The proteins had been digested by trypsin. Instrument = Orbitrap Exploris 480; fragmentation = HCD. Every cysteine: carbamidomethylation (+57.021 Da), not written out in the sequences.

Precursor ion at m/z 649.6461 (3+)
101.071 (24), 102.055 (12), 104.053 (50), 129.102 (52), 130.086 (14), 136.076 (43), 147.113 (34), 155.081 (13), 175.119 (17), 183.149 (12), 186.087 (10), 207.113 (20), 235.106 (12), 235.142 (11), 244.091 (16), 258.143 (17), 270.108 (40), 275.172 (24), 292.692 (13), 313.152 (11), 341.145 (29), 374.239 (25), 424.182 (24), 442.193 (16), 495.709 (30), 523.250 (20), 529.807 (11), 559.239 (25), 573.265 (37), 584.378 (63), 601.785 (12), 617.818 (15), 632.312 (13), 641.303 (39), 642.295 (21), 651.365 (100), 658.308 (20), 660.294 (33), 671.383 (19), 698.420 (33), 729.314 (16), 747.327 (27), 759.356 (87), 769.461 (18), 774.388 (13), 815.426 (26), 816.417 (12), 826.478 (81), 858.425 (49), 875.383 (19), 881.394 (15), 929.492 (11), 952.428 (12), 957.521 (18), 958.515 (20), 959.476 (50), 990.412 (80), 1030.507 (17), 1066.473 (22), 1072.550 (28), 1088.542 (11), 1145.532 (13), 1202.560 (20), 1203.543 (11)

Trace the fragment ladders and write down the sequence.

The 3+ precursor ion, m/z 649.6461, has neutral mass 1945.916 Da.

We read the y series from the C-terminus, starting from water plus a proton (19.018):
y1 147.113: +128.095 = K
y2 275.172: +128.059 = Q
y3 374.239: +99.067 = V
y5 584.378: +210.139 = a gap, perhaps L/I + P
y6 698.420: +114.042 = N
y7 769.461: +71.041 = A
y8 826.478: +57.017 = G
y9 957.521: +131.043 = M
y10 1072.550: +115.029 = D
Interval from the last y ion to the full peptide (MH+): 874.37 = an open gap

For the b series, read from the N-terminus and start from a proton (1.007):
b? 573.265: +572.258 = an open gap
b? 660.294: +87.029 = S
b? 747.327: +87.033 = S
b? 875.383: +128.056 = Q
b? 990.412: +115.029 = D

Partial sequence: (572.258 Da)SSQDMGAN(210.139 Da)VQK.

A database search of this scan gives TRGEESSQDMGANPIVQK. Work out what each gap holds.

TRGEE weighs 572.255, for the gap of 572.258.
PI weighs 210.137, for the gap of 210.139.
Peptide mass: 1945.916 Da (calculated).

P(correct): 99%
Peak identities: y1 at 147.113; y2 at 275.172; y3 at 374.239; y5 at 584.378; y5²⁺ at 292.692; y6 at 698.420; y7 at 769.461; y8 at 826.478; y9 at 957.521; y10 at 1072.550; b5 at 573.265; b6 at 660.294; b7 at 747.327; b8 at 875.383; b9 at 990.412; b9²⁺ at 495.709; y1-H2O at 129.102; y1-NH3 at 130.086; y2-NH3 at 258.143; b7-H2O at 729.314; int AN at 186.087; int QD at 244.091; imm Q at 101.071; imm E at 102.055; imm M at 104.053